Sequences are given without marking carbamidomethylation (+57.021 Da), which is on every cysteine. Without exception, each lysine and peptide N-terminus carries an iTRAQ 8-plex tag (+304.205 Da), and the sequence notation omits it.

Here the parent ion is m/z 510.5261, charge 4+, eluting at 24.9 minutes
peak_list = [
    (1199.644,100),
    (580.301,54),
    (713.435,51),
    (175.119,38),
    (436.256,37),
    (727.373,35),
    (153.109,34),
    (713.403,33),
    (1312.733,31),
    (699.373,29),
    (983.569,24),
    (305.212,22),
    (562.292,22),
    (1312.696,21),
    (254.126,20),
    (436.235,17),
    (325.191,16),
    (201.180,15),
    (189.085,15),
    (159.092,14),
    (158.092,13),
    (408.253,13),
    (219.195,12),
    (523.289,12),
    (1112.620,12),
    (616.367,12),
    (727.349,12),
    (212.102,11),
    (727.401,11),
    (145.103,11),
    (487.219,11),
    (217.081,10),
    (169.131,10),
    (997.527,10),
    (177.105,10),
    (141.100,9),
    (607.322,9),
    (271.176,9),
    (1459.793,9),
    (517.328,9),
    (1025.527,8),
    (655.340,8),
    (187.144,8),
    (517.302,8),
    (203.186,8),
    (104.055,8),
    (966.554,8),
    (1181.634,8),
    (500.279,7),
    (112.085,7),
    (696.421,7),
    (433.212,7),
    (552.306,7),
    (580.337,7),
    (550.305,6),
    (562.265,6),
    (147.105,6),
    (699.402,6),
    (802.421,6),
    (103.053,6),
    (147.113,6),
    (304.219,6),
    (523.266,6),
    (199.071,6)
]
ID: MSGFLSENRPVQTLR - high
Molecular formula: C81[13C]7H147N26[15N]O26S | Theoretical neutral mass: 2038.0936 Da | Precursor error: -9.0 ppm | Share of listed intensity explained: 65% | Observed mass: 2038.075 Da | Order not fixed by the main ion series: N8-R9, Q12-L14
Interpreted peaks:
ion	m/z
imm M	104.055
imm R-NH3	112.085
y1-NH3	158.092
y1	175.119
int. SE-CO	189.085
int. SE-H2O	199.071
int. SE	217.081
y2-NH3	271.176
tag ion	305.212
int. PVQ	325.191
a1	408.253
b1	436.256
int. SENR	487.219
y4-NH3	500.279
y4	517.302
b2	523.289
a3	552.306
b3-H2O	562.292
b3	580.301
y5	616.367
b9-NH3^2+	655.340
y6-NH3	696.421
a4	699.373
y6	713.435
b4	727.373
y14^2+	802.421
y8-NH3	966.554
y8	983.569
y9	1112.620
y10-H2O	1181.634
y10	1199.644
y11	1312.733
y12	1459.793

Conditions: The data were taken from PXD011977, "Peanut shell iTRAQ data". Derived from Arachis hypogaea. Conditions of this sample: run type: fraction series; material: shell; extract: high-pH reversed-phase peptide fraction; itraq channels: mixed treatment conditions. Protease: trypsin. Recorded on TripleTOF 5600.